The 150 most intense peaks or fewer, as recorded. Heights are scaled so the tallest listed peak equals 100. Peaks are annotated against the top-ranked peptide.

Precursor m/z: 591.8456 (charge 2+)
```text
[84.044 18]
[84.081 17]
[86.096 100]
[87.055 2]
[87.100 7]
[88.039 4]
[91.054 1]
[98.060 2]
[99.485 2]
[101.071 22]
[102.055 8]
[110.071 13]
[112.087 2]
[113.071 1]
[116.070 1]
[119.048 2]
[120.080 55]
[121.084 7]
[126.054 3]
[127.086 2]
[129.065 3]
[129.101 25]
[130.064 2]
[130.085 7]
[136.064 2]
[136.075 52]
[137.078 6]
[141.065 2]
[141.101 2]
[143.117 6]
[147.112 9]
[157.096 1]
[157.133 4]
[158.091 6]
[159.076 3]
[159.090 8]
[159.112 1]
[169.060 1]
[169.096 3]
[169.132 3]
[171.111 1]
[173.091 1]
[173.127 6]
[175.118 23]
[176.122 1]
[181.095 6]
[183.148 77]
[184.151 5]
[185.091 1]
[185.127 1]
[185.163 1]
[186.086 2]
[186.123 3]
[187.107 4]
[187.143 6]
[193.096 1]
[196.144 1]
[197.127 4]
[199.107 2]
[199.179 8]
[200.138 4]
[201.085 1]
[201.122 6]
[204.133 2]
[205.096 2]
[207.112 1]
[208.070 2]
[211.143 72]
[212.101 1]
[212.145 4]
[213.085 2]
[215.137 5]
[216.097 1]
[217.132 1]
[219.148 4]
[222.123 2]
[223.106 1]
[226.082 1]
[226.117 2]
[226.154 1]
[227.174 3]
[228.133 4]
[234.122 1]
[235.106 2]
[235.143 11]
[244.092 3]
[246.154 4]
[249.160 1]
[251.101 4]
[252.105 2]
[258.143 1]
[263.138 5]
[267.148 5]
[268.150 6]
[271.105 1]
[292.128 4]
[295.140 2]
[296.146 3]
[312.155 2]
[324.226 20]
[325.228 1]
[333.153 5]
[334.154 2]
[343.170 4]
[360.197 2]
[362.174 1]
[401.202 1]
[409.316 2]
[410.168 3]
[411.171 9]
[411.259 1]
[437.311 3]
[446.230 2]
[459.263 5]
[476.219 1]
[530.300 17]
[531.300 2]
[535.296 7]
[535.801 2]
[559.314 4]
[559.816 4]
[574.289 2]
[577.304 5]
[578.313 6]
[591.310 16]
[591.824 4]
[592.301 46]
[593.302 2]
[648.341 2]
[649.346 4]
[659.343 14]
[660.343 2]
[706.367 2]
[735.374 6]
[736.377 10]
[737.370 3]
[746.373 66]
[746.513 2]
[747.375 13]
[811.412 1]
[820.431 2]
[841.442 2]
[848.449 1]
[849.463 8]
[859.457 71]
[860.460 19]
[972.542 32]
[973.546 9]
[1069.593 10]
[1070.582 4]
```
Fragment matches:
84.044: immonium E-H2O
86.096: immonium L/I
87.055: immonium N
87.100: immonium L/I isotope
102.055: immonium E
112.087: immonium R-NH3
143.117: internal AV-CO
158.091: y1-NH3
171.111: internal AV
173.091: internal EA-CO
173.127: internal IS-CO
175.118: y1
176.122: y1 isotope
183.148: a2
184.151: a2 isotope
186.086: internal NA
199.179: internal II-CO
201.085: internal EA
201.122: internal IS
211.143: b2
212.145: b2 isotope
227.174: internal II
246.154: y2
324.226: b3
325.228: b3 isotope
343.170: y3-NH3
360.197: y3
401.202: internal ISEA
409.316: a4
411.259: internal PIIS
437.311: b4
459.263: y4
530.300: y5
531.300: y5 isotope
535.296: y10++
535.801: y10++ isotope
659.343: y6
660.343: y6 isotope
746.373: y7
747.375: y7 isotope
841.442: y8-H2O
859.457: y8
860.460: y8 isotope
972.542: y9
973.546: y9 isotope
1069.593: y10
Matches:
1. IPIISEAVNAR - secure
Explained intensity: 55%; Backbone bonds with an ion: 10 of 10; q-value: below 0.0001; Source protein: EF-hand domain-containing protein (PTTT1_LOCUS53768, A0A8J9X9B1); Residues: 343-353; Neutral mass: 1181.677 Da; Residues the ladder does not order: none

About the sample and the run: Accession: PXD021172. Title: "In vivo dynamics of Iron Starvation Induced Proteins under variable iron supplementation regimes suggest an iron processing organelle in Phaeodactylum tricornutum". Derived from Phaeodactylum tricornutum. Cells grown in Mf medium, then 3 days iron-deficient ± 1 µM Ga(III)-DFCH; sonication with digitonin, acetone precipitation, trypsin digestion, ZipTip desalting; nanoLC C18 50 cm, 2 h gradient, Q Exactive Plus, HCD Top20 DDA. Recorded for this sample: material: cells. Protein cleavage by trypsin. Recorded on Q Exactive Plus.